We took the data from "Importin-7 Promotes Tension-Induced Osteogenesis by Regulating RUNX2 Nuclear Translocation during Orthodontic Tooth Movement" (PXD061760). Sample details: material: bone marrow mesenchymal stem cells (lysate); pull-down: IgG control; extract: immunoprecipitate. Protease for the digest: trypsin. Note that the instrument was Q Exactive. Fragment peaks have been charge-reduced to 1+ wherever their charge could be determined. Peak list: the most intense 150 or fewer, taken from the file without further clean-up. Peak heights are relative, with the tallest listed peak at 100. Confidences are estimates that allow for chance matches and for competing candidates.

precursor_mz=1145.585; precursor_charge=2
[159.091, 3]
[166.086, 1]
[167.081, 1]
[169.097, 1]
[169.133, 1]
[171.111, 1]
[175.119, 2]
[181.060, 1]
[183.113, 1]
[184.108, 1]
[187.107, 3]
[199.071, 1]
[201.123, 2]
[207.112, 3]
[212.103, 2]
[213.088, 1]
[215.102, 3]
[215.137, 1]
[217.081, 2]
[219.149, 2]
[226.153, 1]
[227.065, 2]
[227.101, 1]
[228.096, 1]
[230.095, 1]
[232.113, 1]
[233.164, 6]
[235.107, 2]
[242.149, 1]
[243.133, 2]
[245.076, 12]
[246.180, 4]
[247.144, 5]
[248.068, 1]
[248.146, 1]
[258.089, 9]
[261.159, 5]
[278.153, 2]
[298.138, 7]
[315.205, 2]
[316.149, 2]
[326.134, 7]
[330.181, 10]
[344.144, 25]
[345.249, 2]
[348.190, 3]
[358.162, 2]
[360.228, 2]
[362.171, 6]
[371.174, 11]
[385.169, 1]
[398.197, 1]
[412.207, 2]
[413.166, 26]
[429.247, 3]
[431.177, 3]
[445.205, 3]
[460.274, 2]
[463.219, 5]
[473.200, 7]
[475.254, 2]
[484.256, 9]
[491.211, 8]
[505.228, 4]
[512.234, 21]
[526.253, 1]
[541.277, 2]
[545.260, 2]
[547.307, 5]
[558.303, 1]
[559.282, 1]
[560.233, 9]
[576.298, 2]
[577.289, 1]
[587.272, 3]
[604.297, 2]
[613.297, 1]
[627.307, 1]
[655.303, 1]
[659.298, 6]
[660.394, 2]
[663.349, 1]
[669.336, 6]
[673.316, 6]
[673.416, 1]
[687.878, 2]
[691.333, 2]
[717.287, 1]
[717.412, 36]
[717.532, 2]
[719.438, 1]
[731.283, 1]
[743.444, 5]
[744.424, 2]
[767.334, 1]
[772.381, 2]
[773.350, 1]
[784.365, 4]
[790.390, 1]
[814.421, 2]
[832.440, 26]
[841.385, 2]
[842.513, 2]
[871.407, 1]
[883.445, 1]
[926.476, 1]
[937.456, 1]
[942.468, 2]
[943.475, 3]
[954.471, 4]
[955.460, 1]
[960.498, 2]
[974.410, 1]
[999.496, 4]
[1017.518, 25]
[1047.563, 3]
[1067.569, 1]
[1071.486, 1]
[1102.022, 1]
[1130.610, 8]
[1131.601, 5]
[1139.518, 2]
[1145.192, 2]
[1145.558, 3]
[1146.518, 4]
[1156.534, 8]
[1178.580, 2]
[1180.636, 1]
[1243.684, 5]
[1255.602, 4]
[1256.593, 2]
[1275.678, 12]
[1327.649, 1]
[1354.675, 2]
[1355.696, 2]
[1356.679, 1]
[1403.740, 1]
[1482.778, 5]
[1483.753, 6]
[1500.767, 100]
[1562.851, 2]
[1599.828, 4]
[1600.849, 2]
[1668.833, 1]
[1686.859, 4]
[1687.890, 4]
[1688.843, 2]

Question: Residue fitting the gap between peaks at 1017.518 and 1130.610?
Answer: Measured gap 113.092 versus residue mass 113.084: a match to leucine or isoleucine (L/I).

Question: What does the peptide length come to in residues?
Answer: Residues: 21.

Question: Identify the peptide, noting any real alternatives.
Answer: EDVFLSVPC[Carbamidomethyl]ILGQN[Deamidated]GISDVVK - high

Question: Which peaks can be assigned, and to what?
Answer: 1500.767 -> y14 | 717.412 -> y7 | 832.440 -> y8 | 344.144 -> b3 | 1017.518 -> y10 | 245.076 -> b2 | 371.174 -> int(PC[Carbamidomethyl]I) | 330.181 -> int(FLS-18) | 484.256 -> int(PC[Carbamidomethyl]IL) | 258.089 -> int(PC[Carbamidomethyl]) | 491.211 -> b4 | 1130.610 -> y11 | 326.134 -> b3-18 | 473.200 -> b4-18 | 669.336 -> int(PC[Carbamidomethyl]ILGQ) | 362.171 -> int(DVF) | 673.316 -> b6-18 | 1483.753 -> y14-17 | 233.164 -> int(FL-28) | 463.219 -> a4 | 547.307 -> y5 | 261.159 -> int(FL) | 1243.684 -> y12 | 247.144 -> int(VF) | 1686.859 -> y16 | 246.180 -> y2 | 1599.828 -> y15 | 348.190 -> int(FLS) | 943.475 -> y9-17 | 215.102 -> int(DV) | 187.107 -> int(SV) | 604.297 -> b5 | 576.298 -> a5 | 691.333 -> b6 | 360.228 -> int(VFL) | 475.254 -> int(DVFL) | 772.381 -> b7-18 | 960.498 -> y9 | 201.123 -> int(LS) | 660.394 -> y6 | 316.149 -> a3 | 227.065 -> b2-18 | 219.149 -> int(VF-28) | 217.081 -> a2 | 814.421 -> y8-18 | 541.277 -> int(PC[Carbamidomethyl]ILG) | 345.249 -> y3 | 460.274 -> y4 | 169.097 -> int(SV-18) | 790.390 -> b7 | 230.095 -> int(PC[Carbamidomethyl]-28) | 183.113 -> int(LS-18) | 248.146 -> int(VF) iso1 | 171.111 -> int(LG)

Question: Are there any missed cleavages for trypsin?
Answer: The peptide contains none.